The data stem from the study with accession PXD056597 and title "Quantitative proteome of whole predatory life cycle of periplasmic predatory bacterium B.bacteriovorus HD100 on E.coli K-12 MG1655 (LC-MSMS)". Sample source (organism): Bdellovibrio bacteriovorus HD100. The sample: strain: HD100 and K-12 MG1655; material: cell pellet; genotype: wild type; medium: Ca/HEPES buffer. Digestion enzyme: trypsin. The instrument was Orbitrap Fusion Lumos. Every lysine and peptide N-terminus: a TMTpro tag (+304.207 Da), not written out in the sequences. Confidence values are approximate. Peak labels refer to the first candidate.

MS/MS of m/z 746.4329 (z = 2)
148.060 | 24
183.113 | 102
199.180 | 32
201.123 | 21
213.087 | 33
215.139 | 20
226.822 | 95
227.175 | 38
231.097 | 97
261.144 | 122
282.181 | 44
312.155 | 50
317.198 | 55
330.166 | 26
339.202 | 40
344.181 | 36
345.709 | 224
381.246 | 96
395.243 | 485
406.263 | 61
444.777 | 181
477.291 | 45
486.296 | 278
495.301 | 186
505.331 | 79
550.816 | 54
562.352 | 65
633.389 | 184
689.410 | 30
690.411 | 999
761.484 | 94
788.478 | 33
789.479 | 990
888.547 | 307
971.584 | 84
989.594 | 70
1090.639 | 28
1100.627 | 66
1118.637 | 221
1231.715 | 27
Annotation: b5 (690.411), b6 (789.479), b7 (888.547), b9 (1118.637), b4 (633.389), y2 (261.144), int(VT-H2O) (183.113), int(TE) (231.097), a6 (761.484), b8-H2O (971.584), b2 (505.331), b8 (989.594), b9-H2O (1100.627), b3 (562.352), b1 (406.263), int(VTE-H2O) (312.155), int(IL) (227.175), int(TEI) (344.181), int(TE-H2O) (213.087), int(IL-CO) (199.180), a9 (1090.639), b10 (1231.715), int(VTE) (330.166), y1 (148.060), int(VT) (201.123)
Hits:
- TVGAGVVTEILE: almost certain, 99%
Modified residues: only the fixed ones | Formula: C60[13C]7H115N13[15N]2O22 | Theoretical neutral mass: 1490.8517 Da | Precursor error: -0.3 ppm | Share of listed intensity explained: 67% | Bond coverage: 11 of 11 | Species: Bdellovibrio bacteriovorus | Precursor neutral mass: 1490.851 Da